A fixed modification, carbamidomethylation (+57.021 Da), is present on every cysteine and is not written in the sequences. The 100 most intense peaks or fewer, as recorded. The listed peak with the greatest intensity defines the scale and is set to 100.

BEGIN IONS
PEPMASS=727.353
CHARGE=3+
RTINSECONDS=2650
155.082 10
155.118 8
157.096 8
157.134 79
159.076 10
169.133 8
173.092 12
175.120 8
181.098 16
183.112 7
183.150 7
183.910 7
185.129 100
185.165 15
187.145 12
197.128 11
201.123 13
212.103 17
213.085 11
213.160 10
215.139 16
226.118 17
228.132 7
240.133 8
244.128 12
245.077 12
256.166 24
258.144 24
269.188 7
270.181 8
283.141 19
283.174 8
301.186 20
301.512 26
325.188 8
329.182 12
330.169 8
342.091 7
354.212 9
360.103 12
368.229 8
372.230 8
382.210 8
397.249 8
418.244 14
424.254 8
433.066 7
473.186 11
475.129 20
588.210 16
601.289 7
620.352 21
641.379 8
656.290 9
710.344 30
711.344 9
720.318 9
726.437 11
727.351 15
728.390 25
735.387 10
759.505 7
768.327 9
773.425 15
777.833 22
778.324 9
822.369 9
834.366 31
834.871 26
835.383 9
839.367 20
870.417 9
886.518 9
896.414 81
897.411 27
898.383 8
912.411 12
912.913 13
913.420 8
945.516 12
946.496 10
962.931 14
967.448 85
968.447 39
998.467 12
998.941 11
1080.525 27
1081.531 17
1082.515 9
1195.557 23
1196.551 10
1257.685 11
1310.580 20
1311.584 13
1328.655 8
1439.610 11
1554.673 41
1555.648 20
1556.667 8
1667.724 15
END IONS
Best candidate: LAATGVLDEDDIAGEYERDK [very high, 99%]
Molecular formula: C92H146N24O37
Theoretical neutral mass: 2179.0281 Da
Share of listed intensity explained: 63%
Bond coverage: 13 of 19
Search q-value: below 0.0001
Precursor neutral mass: 2179.037 Da
Interpreted peaks: 155.082 = internal AT-H2O; 157.096 = internal GV; 157.134 = a2; 159.076 = internal TG; 173.092 = internal AT; 185.129 = b2; 185.165 = internal VL-CO; 213.160 = internal VL; 240.133 = internal TGV-H2O; 244.128 = y2-H2O; 245.077 = internal DE; 256.166 = b3; 258.144 = internal TGV; 270.181 = internal GVL; 329.182 = internal ATGV; 342.091 = internal DED-H2O; 360.103 = internal DED; 418.244 = y3; 473.186 = internal LDED; 475.129 = internal DEDD; 710.344 = y5; 711.344 = y5 M+1; 720.318 = y12²⁺; 727.351 = precursor³⁺; 777.833 = y13²⁺; 822.369 = y6-NH3; 834.366 = y14²⁺; 834.871 = y14²⁺ M+1; 896.414 = y7; 897.411 = y7 M+1; 912.411 = y16²⁺; 912.913 = y16²⁺ M+1; 913.420 = y16²⁺ M+2; 962.931 = y17²⁺; 967.448 = y8; 968.447 = y8 M+1; 998.467 = y18²⁺; 1080.525 = y9; 1081.531 = y9 M+1; 1082.515 = b11-H2O; 1195.557 = y10; 1196.551 = y10 M+1; 1310.580 = y11; 1311.584 = y11 M+1; 1439.610 = y12; 1554.673 = y13; 1667.724 = y14

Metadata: Sample organism: Streptomyces peucetius subsp. caesius. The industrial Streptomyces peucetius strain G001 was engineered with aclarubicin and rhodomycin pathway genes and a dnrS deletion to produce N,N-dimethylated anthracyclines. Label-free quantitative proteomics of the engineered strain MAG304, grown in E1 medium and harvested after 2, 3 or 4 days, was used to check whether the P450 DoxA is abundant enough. The peptides result from digestion with trypsin. Measured on Q Exactive HF (HCD).